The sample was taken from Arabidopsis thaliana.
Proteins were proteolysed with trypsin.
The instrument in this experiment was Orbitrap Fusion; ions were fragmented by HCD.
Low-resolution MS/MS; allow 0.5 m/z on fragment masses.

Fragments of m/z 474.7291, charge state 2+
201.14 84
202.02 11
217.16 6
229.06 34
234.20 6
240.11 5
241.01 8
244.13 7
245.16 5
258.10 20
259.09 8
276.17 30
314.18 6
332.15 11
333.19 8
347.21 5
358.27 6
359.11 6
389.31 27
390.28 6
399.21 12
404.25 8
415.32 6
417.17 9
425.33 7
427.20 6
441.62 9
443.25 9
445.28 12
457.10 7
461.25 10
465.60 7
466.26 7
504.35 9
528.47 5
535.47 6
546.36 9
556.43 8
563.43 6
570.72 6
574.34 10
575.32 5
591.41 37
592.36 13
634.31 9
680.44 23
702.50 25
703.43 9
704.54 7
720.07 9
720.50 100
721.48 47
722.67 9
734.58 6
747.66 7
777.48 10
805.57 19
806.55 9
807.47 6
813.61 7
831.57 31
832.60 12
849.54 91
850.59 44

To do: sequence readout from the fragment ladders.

Precursor m/z 474.7291, charge 2+, neutral mass 947.444 Da.

Stepping through the y ions from the C-terminus, beginning from water plus a proton (19.018):
y2 276.17: +257.15 = a gap that fits A + W, or E + K/Q, or R + T (order open)
y3 389.31: +113.14 = L/I
y4 504.35: +115.04 = D
y5 591.41: +87.06 = S
y6 720.50: +129.09 = E
y7 849.54: +129.04 = E
What is left from the last y ion to MH+: 98.91 = V

From the N-terminus, the b series, with one proton (1.007) as its origin:
b2 229.06: +228.05 = a gap that fits D + L/I, or E + V, or M + P, or N + N (order open)
b3 358.27: +129.21 = E
b4 445.28: +87.01 = S

What the steps support is VEESDL<gap 257.15>; they leave the rest open. Any L could be I.

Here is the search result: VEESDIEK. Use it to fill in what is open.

The gap of 257.15 is EK, calculated 257.138.
Whole peptide: calculated 947.445 Da, measured 947.444.

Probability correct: 0.99
Fragment ions: 720.50 y6, 849.54 y7, 201.14 a2, 721.48 y6 13C, 850.59 y7 13C, 591.41 y5, 229.06 b2, 276.17 y2, 389.31 y3, 702.50 y6-H2O, 592.36 y5 13C, 445.28 b4, 574.34 y5-NH3, 703.43 y6-H2O 13C, 504.35 y4, 425.33 y7²⁺, 427.20 b4-H2O, 358.27 b3, 390.28 y3 13C, 575.32 y5-NH3 13C